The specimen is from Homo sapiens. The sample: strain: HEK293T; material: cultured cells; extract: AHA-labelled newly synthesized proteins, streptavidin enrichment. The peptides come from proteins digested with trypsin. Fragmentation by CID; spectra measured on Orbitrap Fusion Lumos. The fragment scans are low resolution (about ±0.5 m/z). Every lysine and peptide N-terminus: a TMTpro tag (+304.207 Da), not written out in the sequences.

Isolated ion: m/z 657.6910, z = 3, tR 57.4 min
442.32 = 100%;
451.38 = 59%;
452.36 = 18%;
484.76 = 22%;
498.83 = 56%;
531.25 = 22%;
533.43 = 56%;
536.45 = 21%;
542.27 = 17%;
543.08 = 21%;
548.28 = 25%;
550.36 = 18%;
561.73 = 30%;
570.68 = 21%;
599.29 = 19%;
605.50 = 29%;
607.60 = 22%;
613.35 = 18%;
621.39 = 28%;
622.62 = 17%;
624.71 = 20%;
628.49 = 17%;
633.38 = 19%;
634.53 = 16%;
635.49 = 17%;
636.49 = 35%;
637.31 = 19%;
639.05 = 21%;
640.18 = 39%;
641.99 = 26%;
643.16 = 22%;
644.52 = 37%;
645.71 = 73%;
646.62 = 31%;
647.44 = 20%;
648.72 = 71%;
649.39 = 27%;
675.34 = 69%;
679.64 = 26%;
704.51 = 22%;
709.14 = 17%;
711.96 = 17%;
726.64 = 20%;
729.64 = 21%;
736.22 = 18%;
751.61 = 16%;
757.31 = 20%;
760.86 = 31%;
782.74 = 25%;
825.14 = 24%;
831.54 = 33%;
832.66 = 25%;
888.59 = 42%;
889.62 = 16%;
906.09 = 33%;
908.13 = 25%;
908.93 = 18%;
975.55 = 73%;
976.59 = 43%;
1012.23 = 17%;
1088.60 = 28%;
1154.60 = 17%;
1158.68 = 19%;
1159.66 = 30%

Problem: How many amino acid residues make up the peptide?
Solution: Number of residues: 15.

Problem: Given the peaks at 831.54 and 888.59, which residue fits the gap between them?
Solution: The interval measures 57.05 and matches glycine (G), residue mass 57.02.

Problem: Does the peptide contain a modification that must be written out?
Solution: No, nothing to report.

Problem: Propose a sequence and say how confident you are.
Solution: HTDPQISGPLADLFR
Est. probability: 0.99

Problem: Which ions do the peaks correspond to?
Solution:
- y4, 550.36
- y5 +A, 621.39
- y7 +PL, 831.54
- y8 +G, 888.59
- y9 +S, 975.55
- y10 +I, 1088.60
- b1 +H, 442.32
- b6 2+, 498.83
- b7 2+ +S, 542.27
- y8 M+1, 889.62
- y9 M+1, 976.59